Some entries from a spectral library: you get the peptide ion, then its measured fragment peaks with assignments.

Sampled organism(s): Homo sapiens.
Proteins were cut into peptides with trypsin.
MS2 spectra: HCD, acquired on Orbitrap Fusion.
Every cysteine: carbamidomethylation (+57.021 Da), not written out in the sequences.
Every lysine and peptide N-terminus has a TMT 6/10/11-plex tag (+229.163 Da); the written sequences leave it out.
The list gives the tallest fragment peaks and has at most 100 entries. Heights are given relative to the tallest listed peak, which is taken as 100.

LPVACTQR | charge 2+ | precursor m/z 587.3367
101.071  2 <imm(Q)>
110.071  6
112.087  1 <imm(R-NH3)>
133.043  3 <imm(C(cam))>
136.075  2
158.092  2 <y1-NH3>
169.134  2 <int PV-CO>
173.150  2
173.453  5
173.462  7
175.119  13 <y1>
175.156  2
176.160  2
188.160  2
197.129  1 <int PV>
229.167  2
229.186  1
230.113  2 <int TQ>
230.170  45 <intact tag>
232.075  1 <int AC>
247.177  1
248.181  16
268.140  1
269.125  1
286.151  2 <y2-NH3>
303.178  2 <y2>
314.257  1
315.259  27 <a1>
342.252  2
343.254  45 <b1>
370.172  1
376.276  7
381.739  1
385.724  1
387.200  2 <y3-NH3>
403.976  1
404.225  1 <y3>
416.211  2 <y7^2+>
428.196  1 <int PVAC>
440.308  1 <b2>
448.262  1
489.358  1
490.320  2
511.381  2 <a3>
515.799  1
539.376  5 <b3>
541.831  2
547.229  1 <y4-NH3>
550.991  1
556.317  1
560.314  1
564.254  1 <y4>
565.319  5
572.091  3
573.364  1
578.331  1 <parent-H2O^2+>
578.827  3
582.417  1 <a4>
610.412  8 <b4>
618.267  1 <y5-NH3>
635.292  5 <y5>
653.382  3
674.328  1
679.435  2
718.367  1
720.880  1
726.384  1
734.364  3 <y6>
740.404  1
742.450  2 <a5>
770.444  7 <b5>
782.422  1
787.392  1
803.464  1
813.406  1 <y7-H2O>
814.388  5 <y7-NH3>
831.415  100 <y7>
871.489  5 <b6>
944.498  7
971.553  1 <a7>
998.513  2
999.545  4 <b7>
1001.507  1
1015.534  17
1016.537  30
1019.544  14
Probability correct: 0.99

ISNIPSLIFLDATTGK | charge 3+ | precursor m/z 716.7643
106.064  2
120.081  27 <imm(F)>
167.081  9 <int PS-H2O>
173.458  20
185.092  11 <int PS>
227.102  2
227.175  2 <int LI>
229.118  3 <int LD>
230.170  17 <intact tag>
233.165  12 <int IF-CO>
248.180  2
252.171  2
261.160  10 <int IF>
270.108  2 <int DAT-H2O>
270.181  2
280.165  12 <int IPS-H2O>
288.118  2 <int DAT>
298.175  6 <int IPS>
300.155  2 <int LDA>
300.189  2
315.259  2 <a1>
329.210  4
343.254  6 <b1>
344.714  2 <y5-H2O^2+>
376.186  12 <int FLD>
376.275  27 <y1>
377.738  4
383.264  3
407.255  2
411.260  4 <int IPSL>
412.246  12
421.252  7
433.297  87 <y2>
447.313  9
454.791  4
463.798  2
468.789  41
477.795  11
489.271  2 <int IFLD>
489.359  2
515.340  4
516.335  5 <a3>
534.343  79 <y3>
534.838  12
544.329  24 <b3>
558.325  3 <int PSLIF>
562.339  7
599.372  5
607.872  6
614.408  16
617.379  4 <y4-H2O>
629.418  13 <a4>
635.393  61 <y4>
647.430  4
656.414  4
657.414  100 <b4>
671.414  2 <int PSLIFL>
688.418  7 <y5-H2O>
702.068  2
706.430  36 <y5>
709.409  11
711.069  2
746.496  3
785.436  4
786.437  6
803.447  13 <y6-H2O>
813.502  2 <a6>
820.457  2
821.457  57 <y6>
823.488  33 <b6-H2O>
840.436  3
840.502  11
841.500  40 <b6>
875.466  3
892.474  2
899.518  2
903.486  2
903.989  3
904.491  4
916.532  4 <y7-H2O>
926.586  8 <a7>
934.541  17 <y7>
936.569  9 <b7-H2O>
953.586  8
954.582  86 <b7>
960.532  2
968.513  3
995.545  3
996.046  8
997.048  10
1045.589  2
1054.633  3
1063.600  6 <y8-H2O>
1066.666  2
1067.666  48 <b8>
1081.610  15 <y8>
1194.691  2 <y9>
1214.736  14 <b9>
1327.826  2 <b10>
1442.855  3 <b11>
Probability correct: 0.99

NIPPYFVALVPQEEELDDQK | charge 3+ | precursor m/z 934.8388
103.892  5
103.896  3
103.948  4
115.086  3
120.081  46 <imm(F)>
136.075  4 <imm(Y)>
149.513  3
149.524  4
149.531  7
149.537  14
149.543  16
149.551  30
149.557  12
149.564  9
149.570  6
149.576  4
149.588  3
162.189  4
162.301  3
173.459  23
175.119  10
226.118  15 <int PQ>
230.170  20 <intact tag>
247.143  6 <int FV>
248.180  6
277.677  6
317.201  4
326.205  11
344.212  6 <b1>
355.160  7 <int PQE>
374.223  5
376.276  25 <y1>
404.052  3
407.737  12
429.302  5 <a2>
457.297  29 <b2>
459.311  3
467.272  6
470.770  3
473.327  6
481.270  64
484.203  5 <int PQEE>
487.309  12 <y2-NH3>
504.334  32 <y2>
530.805  51
544.329  5
554.350  4 <b3>
566.324  12
613.246  6 <int PQEEE>
619.362  21 <y3>
675.349  6 <int PPYFVA>
693.875  4
721.354  3 <y10-H2O^2+>
721.851  6 <y10-NH3^2+>
725.404  4
730.359  19 <y10^2+>
734.390  18 <y4>
788.434  5
790.469  3
814.467  78 <b5>
827.442  13
847.473  16 <y5>
863.912  6
887.500  5
888.515  3
926.034  10
926.533  15
931.543  5
936.558  3
961.534  77 <b6>
976.515  14 <y6>
1012.570  4
1041.987  3
1042.627  13
1060.606  11 <b7>
1061.597  6
1105.556  14 <y7>
1124.651  4
1131.640  25 <b8>
1134.048  3
1134.534  4
1216.589  4 <y8-H2O>
1234.589  13 <y8>
1244.727  18 <b9>
1324.709  4
1325.732  6
1326.752  5
1343.787  15 <b10>
1345.630  3 <y9-NH3>
1362.665  4 <y9>
1382.763  9
1407.839  4
1441.692  10 <y10-H2O>
1459.711  100 <y10>
1553.872  4
1558.779  6 <y11>
1640.892  4
1711.931  6
1712.941  7
1929.499  6
Probability correct: 0.99

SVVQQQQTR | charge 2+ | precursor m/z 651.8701
101.070  6 <imm(Q)>
110.071  5
112.086  3 <imm(R-NH3)>
158.091  5 <y1-NH3>
162.965  3
162.972  2
163.097  2
173.149  2
173.455  30
173.465  8
175.119  22 <y1>
176.159  2
188.159  4
222.158  2
230.170  32 <intact tag>
239.113  2
240.097  4
248.181  13
257.123  4
259.140  9 <y2-NH3>
276.165  4 <y2>
289.206  6 <a1>
295.360  2
295.788  2
317.202  21 <b1>
319.150  3
320.651  2
346.461  2
359.026  2
360.548  2
369.187  3
376.275  3
386.232  2
387.199  5 <y3-NH3>
388.275  6 <a2>
399.413  2
404.224  5 <y3>
404.449  2
404.489  3
404.520  3
404.549  2
416.270  24 <b2>
487.342  3 <a3>
497.246  2
515.255  3 <y4-NH3>
515.339  27 <b3>
532.285  4 <y4>
538.338  2
546.024  2
589.808  6
601.045  2
616.649  4
619.304  3
619.867  4
620.321  4
620.854  4
626.291  2
629.862  9
630.355  5
630.856  5
631.309  10
634.356  3
636.870  2
637.367  2
642.864  17 <parent-H2O^2+>
643.356  16 <parent-NH3^2+>
643.399  21 <b4>
660.342  10 <y5>
660.428  3
714.316  3
743.462  4 <a5>
770.521  2
771.377  4 <y6-NH3>
771.456  23 <b5>
788.401  17 <y6>
788.483  3
803.968  4
867.900  3
871.519  3 <a6>
887.469  28 <y7>
899.515  17 <b6>
899.978  3
932.349  2
961.497  2
984.847  2
986.538  19 <y8>
1027.576  9 <b7>
1073.570  35
1102.590  2
1121.277  2
1127.577  6
1128.610  10 <b8>
1130.586  3
1131.589  4
1144.606  51
1145.607  100
1148.615  64
1148.764  3
1173.594  2
1274.337  2
Probability correct: 0.99

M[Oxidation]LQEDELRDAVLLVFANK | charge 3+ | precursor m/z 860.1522
120.080  4 <imm(F)>
133.043  2
136.075  2
159.091  5
169.133  3
173.455  23
173.464  10
175.119  2
230.170  14 <intact tag>
248.180  5
285.144  5
346.106  3
376.275  13 <y1>
417.242  3
428.743  2
432.212  9
459.313  3
473.328  4
475.342  3
483.261  2
490.318  5 <y2>
504.331  2
523.344  5
561.354  6 <y3>
563.253  2
601.350  4
638.370  4
656.342  4
656.423  2
657.415  6
688.340  2 <b9^2+>
708.425  12 <y4>
714.395  4
741.394  3
743.449  4
756.484  2
769.478  8
791.781  2
792.116  5
793.926  3
794.494  11 <y12^2+>
797.935  5
798.424  9 <b5-CH4SO>
807.498  8 <y5>
811.123  2
815.460  4
815.794  6
819.447  2
828.933  8
832.814  4
833.478  11
838.483  7
838.816  100 <parent-CH4SO^3+>
850.481  2
851.465  2
851.557  2
854.145  3 <parent-H2O^3+>
854.481  10 <parent-NH3^3+>
855.143  5
862.416  3 <b5>
874.487  4
886.475  3 <b13^2+>
902.479  2
904.014  6
905.458  3
920.578  2 <y6>
927.462  3 <b6-CH4SO>
929.514  2
936.012  4 <b14^2+>
936.499  3
958.018  3
973.545  3
978.553  2
991.456  4 <b6>
993.518  5
1026.536  15
1033.662  2 <y7>
1045.076  4 <b16^2+>
1049.565  3
1070.585  4
1079.601  3
1088.584  5
1101.610  2 <y17^2+>
1102.120  4 <y17^2+ M+1>
1143.142  4
1159.625  5
1162.656  5
1170.136  2
1171.151  3
1178.658  5
1179.156  9
1204.779  2
1211.130  2
1211.659  4
1212.144  5
1276.700  3
1277.704  4
1359.700  3
1473.741  2
1928.935  3
Probability correct: 0.99

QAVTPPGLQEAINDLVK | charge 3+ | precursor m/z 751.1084
101.070  2 <imm(Q)>
136.075  1
157.133  2
173.456  12
173.465  2
201.087  3 <int EA>
230.077  2 <int ND>
230.113  1 <int QE-CO>
230.170  8 <intact tag>
240.097  1 <int QE-H2O>
241.081  2
242.149  2 <int LQ>
248.180  1
252.134  5 <int PPG>
258.108  12 <int QE>
306.188  2
311.135  2 <int QEA-H2O>
312.118  1
329.145  7 <int QEA>
337.223  4
343.161  6 <int IND>
354.715  3
358.228  4 <b1>
359.249  1 <y1-NH3>
363.720  3
365.218  4 <int PPGL>
375.273  2
376.275  50 <y1>
382.244  4
396.223  3 <int PGLQ>
401.270  1 <a2>
414.198  2 <int AIND>
429.266  7 <b2>
440.757  4
465.280  1
474.338  2
475.344  36 <y2>
483.304  1
493.276  17 <int PPGLQ>
497.300  8
500.340  2 <a3>
525.266  1 <int PGLQE>
527.333  2
528.334  29 <b3>
552.324  2
561.330  5
585.351  6
585.397  1
588.428  25 <y3>
594.325  4
601.386  3 <a4>
605.296  2
610.372  2
611.374  12 <b4-H2O>
616.846  3
620.863  1 <y9-H2O^2+>
622.320  17 <int PPGLQE>
625.851  27
628.380  4
629.319  1
629.382  100 <b4>
652.365  1
661.372  3
682.403  1
685.442  1 <y4-H2O>
693.357  8
703.456  20 <y4>
723.368  3
726.432  2 <b5>
742.355  3
799.485  2 <y5-H2O>
800.473  4 <y5-NH3>
803.460  3 <y13-NH3^2+>
806.441  3
811.971  3 <y13^2+>
816.499  2
817.498  53 <y5>
828.466  4
832.450  3
879.505  1
880.510  24 <b7>
913.565  4
930.584  18 <y6>
941.549  3
965.600  4 <a8>
966.479  1
984.593  3 <y7-NH3>
993.593  34 <b8>
1001.618  13 <y7>
1035.505  5
1112.651  1 <y8-H2O>
1113.645  3 <y8-NH3>
1121.655  6 <b9>
1130.663  9 <y8>
1242.703  1
1250.691  5 <b10>
1258.721  2 <y9>
1321.727  6 <b11>
1434.807  1 <b12>
1929.659  1
Probability correct: 0.99